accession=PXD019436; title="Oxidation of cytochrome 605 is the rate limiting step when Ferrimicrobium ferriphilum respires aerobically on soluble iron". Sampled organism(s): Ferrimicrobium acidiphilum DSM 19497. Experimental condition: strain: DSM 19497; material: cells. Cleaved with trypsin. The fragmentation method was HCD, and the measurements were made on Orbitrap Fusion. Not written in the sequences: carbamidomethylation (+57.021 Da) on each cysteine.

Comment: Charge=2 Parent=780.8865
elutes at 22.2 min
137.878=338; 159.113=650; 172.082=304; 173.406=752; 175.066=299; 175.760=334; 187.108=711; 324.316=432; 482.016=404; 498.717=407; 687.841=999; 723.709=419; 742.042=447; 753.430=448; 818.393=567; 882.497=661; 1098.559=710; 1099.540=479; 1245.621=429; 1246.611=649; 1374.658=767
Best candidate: SVEFSEEHEALRK
Match confidence: 90%
Formula: C67H105N19O24; Mass error: +0.3 ppm; Intensity explained: 42%; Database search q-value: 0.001; Protein match: Acyl-CoA dehydrogenase (mmgC1, A0A0D8FYY9); Order not shown by the fragments: S1-V2, S5-E7, H8-K13
Fragment ions: y11^2 687.841, y11 1374.658, b2 187.108, y9 1098.559, a2 159.113, y6 753.430, y10 1245.621